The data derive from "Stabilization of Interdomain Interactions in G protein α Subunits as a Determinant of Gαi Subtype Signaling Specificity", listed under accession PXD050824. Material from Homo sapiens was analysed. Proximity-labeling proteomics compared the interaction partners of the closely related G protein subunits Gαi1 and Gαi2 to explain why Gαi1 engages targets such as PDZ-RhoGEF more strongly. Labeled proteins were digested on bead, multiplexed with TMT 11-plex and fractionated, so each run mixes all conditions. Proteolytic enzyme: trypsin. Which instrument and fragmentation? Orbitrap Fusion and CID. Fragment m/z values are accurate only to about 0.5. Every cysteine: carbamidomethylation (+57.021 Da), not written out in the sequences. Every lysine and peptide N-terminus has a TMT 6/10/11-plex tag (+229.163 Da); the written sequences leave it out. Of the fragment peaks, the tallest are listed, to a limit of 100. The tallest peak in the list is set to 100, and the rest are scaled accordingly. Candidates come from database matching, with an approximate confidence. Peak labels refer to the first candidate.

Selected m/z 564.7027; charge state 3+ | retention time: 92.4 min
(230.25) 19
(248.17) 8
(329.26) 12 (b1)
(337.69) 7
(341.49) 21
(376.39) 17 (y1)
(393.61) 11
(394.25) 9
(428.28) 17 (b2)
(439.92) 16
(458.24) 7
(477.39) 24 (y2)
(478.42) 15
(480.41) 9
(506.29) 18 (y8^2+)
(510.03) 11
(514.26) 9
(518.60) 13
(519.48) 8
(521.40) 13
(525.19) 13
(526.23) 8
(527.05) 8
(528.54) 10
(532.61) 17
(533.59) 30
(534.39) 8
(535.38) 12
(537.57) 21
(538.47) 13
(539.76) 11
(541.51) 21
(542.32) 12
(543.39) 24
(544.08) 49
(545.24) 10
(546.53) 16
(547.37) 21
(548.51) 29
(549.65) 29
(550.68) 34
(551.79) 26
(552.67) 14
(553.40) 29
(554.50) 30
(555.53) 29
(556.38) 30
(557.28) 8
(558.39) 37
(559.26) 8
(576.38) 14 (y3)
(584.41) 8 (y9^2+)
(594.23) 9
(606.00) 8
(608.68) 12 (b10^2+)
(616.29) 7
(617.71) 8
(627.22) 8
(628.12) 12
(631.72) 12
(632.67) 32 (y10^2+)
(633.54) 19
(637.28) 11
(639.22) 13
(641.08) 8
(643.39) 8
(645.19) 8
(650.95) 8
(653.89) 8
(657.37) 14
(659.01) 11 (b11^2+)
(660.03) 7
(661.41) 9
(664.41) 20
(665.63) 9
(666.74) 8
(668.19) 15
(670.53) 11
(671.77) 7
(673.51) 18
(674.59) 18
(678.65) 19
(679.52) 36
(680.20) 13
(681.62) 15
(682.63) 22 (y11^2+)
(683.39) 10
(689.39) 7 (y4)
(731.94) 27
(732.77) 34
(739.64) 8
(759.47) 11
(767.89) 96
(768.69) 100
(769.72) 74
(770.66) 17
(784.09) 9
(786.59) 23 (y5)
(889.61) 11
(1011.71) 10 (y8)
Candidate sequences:
1) VVPRPGAPLVTK: 0.99
PTMs: only the fixed ones
Monoisotopic mass: 1691.0864 Da
Error: -0.1 ppm